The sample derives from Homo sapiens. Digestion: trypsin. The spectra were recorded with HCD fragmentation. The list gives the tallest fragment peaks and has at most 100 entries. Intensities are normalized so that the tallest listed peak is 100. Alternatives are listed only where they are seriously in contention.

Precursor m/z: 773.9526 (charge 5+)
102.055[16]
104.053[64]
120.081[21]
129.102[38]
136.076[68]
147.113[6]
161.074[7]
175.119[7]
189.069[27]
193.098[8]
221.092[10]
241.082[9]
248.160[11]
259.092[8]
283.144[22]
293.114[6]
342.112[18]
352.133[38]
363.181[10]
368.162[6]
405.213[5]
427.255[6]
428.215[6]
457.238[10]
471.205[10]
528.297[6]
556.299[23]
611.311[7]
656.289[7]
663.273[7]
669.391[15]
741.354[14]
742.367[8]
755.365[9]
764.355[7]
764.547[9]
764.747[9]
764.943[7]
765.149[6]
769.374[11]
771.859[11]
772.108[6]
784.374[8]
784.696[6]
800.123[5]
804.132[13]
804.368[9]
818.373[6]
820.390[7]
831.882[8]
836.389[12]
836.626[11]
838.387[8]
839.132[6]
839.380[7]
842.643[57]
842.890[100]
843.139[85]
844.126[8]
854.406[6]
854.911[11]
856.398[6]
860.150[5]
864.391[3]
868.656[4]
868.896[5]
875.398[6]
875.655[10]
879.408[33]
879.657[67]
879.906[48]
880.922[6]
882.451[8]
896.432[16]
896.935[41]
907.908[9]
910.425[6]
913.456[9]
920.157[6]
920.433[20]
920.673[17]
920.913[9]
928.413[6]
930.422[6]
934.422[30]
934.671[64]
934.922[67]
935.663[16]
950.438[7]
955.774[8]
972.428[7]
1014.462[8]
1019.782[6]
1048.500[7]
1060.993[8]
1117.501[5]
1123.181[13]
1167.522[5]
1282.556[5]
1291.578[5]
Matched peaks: 147.113: y1, 248.160: y2, 1167.522: y10, 1282.556: y11, 854.406: y15²⁺, 741.354: y20³⁺, 784.374: y21³⁺, 856.398: y23³⁺, 928.413: y25³⁺, 1123.181: y30³⁺, 189.069: b2, 352.133: b3, 129.102: y1-H2O, 161.074: a2, 102.055: immonium E, 104.053: immonium M, 120.081: immonium F, 136.076: immonium Y, 854.911: y15²⁺ M+1
Proposed sequence: MGYFPTEEKSETDENSGKQPSKLDEDDSC[+57.0215]SLLTK [90%]
Mods: carbamidomethylation on C29
Chemical formula: C161H253N41O65S2
Theoretical neutral mass: 3864.7194 Da
Precursor mass error: +1.9 ppm
Cleavages seen: 12 of 33
Source protein: Claspin (CLSPN, Q9HAW4)
Location: 735-768
Taxon: Homo sapiens
Observed mass: 3864.727 Da
Stretches of unproven order: M1-G2, P5-K9, S10-E11, T12-D13, N15-Q19, P20-L23, E25-L32